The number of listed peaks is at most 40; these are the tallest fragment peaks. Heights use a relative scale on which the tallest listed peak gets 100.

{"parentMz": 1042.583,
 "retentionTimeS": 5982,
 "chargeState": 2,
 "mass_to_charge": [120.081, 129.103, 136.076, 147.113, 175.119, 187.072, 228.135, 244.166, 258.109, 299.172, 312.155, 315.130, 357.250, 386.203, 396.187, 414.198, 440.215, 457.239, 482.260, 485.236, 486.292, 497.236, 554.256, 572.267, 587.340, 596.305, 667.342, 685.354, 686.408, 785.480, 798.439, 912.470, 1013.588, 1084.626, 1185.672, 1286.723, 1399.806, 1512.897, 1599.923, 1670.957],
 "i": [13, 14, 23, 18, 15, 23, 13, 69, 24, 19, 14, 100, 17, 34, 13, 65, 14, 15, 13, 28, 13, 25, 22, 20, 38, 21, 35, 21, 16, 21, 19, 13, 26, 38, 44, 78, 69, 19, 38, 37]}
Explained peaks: y1 +K 147.113; y2 +P 244.166; y3 +I 357.250; y4 +E 486.292; y5 +T 587.340; y6 +V 686.408; y7 +V 785.480; y9 +EV 1013.588; y10 +A 1084.626; y11 +T 1185.672; y12 +T 1286.723; y13 +L 1399.806; y14 +L 1512.897; y15 +S 1599.923; y16 +A 1670.957; b2 +DA 187.072; b3 +A 258.109; b4 +G 315.130; b5 +V 414.198; b6 +A 485.236; b7 +S 572.267; b8 +L 685.354; b9 +L 798.439; y1-H2O 129.103; b5-H2O 396.187; b7-H2O 554.256; b8-H2O 667.342; a5 386.203; a6 457.239; AGV internal 228.135; AAGV internal 299.172
Proposed peptides:
1) DAAGVASLLTTAEVVVTEIPK (0.99)
Formula: C92H158N22O32
Monoisotopic mass: 2083.1413 Da
Share of listed intensity explained: 87%
Bond coverage: 18 of 20
Residues the ladder does not order: D1-A2, E13-V14

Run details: Sample organism: Homo sapiens. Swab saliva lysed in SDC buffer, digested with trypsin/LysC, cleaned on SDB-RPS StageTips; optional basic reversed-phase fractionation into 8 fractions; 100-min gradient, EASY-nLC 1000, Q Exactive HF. Peptide fragmentation: HCD.